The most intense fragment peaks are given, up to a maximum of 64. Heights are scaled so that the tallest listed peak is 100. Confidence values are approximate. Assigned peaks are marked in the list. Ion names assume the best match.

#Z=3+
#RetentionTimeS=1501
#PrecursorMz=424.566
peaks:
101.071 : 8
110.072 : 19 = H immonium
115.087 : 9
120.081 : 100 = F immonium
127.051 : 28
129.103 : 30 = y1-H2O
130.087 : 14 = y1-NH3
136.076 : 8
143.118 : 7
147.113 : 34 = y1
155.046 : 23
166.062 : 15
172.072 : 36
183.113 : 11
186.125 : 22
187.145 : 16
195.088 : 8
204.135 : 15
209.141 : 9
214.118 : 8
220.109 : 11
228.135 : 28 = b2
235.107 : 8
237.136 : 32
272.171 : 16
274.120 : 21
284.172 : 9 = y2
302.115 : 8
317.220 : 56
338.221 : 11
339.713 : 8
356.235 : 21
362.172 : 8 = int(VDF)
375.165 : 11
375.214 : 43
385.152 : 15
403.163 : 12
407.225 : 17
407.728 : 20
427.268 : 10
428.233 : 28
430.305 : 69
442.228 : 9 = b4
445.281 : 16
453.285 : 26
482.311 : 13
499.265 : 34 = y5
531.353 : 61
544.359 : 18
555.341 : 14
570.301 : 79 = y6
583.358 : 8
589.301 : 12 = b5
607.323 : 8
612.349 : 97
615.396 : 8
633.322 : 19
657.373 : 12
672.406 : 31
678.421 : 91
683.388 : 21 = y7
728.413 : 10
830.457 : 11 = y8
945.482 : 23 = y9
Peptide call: LNVDFIAASGHK
Confidence: confident
Modifications: none
Elemental formula: C57H90N16O17
Calculated monoisotopic mass: 1270.6670 Da
Protein's organism: Methanococcus maripaludis

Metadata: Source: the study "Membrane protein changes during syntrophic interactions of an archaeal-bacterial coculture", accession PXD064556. Species listed for the study: Nitratidesulfovibrio vulgaris str. Hildenborough and Methanococcus maripaludis S2. Conditions of this sample: material: whole cells; medium: CCMA medium, anaerobic, 37 °C; time: stationary phase. Enzyme used for proteolysis: trypsin. Recorded with HCD fragmentation (instrument: Orbitrap Exploris 480).